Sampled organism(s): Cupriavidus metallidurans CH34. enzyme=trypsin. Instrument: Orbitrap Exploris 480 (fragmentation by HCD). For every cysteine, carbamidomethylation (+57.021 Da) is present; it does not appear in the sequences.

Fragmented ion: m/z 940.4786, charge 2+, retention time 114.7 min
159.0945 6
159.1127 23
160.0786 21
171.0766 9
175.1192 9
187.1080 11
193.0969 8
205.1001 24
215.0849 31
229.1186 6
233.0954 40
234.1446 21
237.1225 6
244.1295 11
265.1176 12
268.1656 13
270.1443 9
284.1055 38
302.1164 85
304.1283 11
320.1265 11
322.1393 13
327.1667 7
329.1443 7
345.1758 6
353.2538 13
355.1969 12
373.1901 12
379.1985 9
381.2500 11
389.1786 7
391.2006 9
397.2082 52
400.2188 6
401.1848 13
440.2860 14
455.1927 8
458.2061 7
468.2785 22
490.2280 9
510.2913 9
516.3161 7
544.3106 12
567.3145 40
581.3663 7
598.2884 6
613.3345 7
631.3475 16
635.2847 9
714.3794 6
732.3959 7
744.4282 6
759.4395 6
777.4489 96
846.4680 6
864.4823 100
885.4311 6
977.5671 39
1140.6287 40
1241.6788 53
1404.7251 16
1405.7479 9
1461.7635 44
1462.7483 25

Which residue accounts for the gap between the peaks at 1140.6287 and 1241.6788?
The gap comes to 101.0501. The residue that fits is threonine (T), residue mass 101.0477.

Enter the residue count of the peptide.
Residue count: 17.

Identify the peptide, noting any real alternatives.
1. MTSVGYTYISPLGIYSK | 0.99

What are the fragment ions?
864.4823	y8
777.4489	y7
302.1164	b3-H2O
1241.6788	y11
397.2082	y3
1461.7635	y13
233.0954	b2
567.3145	y5
1140.6287	y10
977.5671	y9
215.0849	b2-H2O
205.1001	a2
159.1127	SV-CO internal
234.1446	y2
631.3475	PLGIYS internal
401.1848	b4-H2O
268.1656	PLG internal
322.1393	GYT internal
265.1176	YT internal
355.1969	SPLG internal
544.3106	PLGIY internal
304.1283	GYT-H2O internal
320.1265	b3
244.1295	SVG internal
381.2500	PLGI internal
187.1080	SV internal
510.2913	y4
379.1985	y3-H2O
458.2061	b5-H2O
345.1758	TSVG internal
759.4395	y7-H2O
846.4680	y8-H2O
237.1225	YT-CO internal

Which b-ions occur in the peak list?
b2 and b3.

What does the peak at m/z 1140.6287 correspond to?
The peak at m/z 1140.6287 belongs to y10, i.e. the last 10 residues (YISPLGIYSK), charge 1+.

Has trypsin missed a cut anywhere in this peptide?
Missed cleavages: none.

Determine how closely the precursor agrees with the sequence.
Compared with the calculated m/z (940.4791), the error amounts to -0.6 ppm.